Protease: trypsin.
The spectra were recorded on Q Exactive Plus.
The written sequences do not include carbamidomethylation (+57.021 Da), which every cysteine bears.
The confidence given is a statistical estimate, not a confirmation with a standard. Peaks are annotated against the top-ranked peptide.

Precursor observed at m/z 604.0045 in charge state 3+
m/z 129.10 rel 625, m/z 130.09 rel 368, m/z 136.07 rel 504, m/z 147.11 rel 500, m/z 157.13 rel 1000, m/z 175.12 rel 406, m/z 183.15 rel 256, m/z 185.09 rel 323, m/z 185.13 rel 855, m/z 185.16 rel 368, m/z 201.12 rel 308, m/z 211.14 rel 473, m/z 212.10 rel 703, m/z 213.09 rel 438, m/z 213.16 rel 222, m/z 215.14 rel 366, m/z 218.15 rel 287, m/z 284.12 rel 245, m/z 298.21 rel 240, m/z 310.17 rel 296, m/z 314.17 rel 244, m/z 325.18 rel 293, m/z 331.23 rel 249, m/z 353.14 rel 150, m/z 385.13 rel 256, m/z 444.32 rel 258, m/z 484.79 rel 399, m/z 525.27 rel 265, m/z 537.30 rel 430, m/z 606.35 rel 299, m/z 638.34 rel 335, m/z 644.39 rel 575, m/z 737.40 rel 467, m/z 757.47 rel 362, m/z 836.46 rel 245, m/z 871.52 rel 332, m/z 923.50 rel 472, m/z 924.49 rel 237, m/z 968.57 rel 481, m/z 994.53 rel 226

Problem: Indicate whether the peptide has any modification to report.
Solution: No reportable modification.

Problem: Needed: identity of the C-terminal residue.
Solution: K = lysine.

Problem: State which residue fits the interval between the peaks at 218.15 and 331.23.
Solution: Difference 113.08, in line with leucine or isoleucine (L/I) (residue mass 113.08).

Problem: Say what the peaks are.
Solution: {"147.11": "y1 +K", "218.15": "y2 +A", "331.23": "y3 +L", "444.32": "y4 +L", "644.39": "y6 +AE", "757.47": "y7 +L", "871.52": "y8 +N", "968.57": "y9 +P", "484.79": "y9(2+)", "606.35": "y12(2+) +ATA", "185.13": "b2 +AL", "298.21": "b3 +L", "129.10": "y1-18", "130.09": "y1-17", "201.12": "y2-17", "157.13": "a2", "212.10": "int PN", "314.17": "int LAE", "325.18": "int PNL", "525.27": "int PNLAE", "638.34": "int PNLAEL"}

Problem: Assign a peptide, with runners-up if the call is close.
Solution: ALLADDATAPNLAELLAK
Assignment confidence: 0.99